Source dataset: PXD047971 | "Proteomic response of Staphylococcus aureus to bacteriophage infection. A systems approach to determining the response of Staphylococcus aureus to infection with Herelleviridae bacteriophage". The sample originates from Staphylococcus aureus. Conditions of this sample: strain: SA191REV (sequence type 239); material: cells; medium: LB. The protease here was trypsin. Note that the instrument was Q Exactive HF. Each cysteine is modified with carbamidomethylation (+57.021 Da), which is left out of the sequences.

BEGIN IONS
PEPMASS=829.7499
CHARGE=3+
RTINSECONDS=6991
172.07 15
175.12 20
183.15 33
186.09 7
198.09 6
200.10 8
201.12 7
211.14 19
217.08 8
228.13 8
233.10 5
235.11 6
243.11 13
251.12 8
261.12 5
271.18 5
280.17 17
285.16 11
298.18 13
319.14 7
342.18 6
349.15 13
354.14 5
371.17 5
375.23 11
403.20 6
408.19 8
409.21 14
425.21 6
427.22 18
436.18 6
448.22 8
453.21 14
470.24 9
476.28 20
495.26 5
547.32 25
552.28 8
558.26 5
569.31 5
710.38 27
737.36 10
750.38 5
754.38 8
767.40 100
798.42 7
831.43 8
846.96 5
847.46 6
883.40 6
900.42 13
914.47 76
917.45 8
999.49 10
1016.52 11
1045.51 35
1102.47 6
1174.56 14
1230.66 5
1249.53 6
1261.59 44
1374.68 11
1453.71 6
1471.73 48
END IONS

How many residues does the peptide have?
Length: 23 residues.

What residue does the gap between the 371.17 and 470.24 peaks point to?
The gap is 99.07, which matches valine (V), residue mass 99.07.

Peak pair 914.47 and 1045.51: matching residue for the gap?
The gap is 131.04, which matches methionine (M), residue mass 131.04.

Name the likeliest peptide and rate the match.
GNAQVVNAYVPLSEMFGYATSLR (prob. 99%)

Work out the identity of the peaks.
- y1, 175.12
- y3, 375.23
- y4, 476.28
- y5, 547.32
- y6, 710.38
- y7, 767.40
- y8, 914.47
- y9, 1045.51
- y10, 1174.56
- y11, 1261.59
- y12, 1374.68
- y13, 1471.73
- b2, 172.07
- b3, 243.11
- b4, 371.17
- b5, 470.24
- b6, 569.31
- b8, 754.38
- b9, 917.45
- b10, 1016.52
- y2-NH3, 271.18
- y7-NH3, 750.38
- y13-H2O, 1453.71
- b4-NH3, 354.14
- b5-NH3, 453.21
- b6-NH3, 552.28
- b8-NH3, 737.36
- b9-NH3, 900.42
- b10-NH3, 999.49
- int. PL-CO, 183.15
- int. NA, 186.09
- int. AQ, 200.10
- int. LS, 201.12
- int. PL, 211.14
- int. SE, 217.08
- int. QV, 228.13
- int. AY, 235.11
- int. PLS-H2O, 280.17
- int. VNA, 285.16
- int. PLS, 298.18
- int. NAY, 349.15
- int. PLSE, 427.22
- int. VNAY, 448.22
- int. PLSEM, 558.26

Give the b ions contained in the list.
b2, b3, b4, b5, b6, b8, b9 and b10.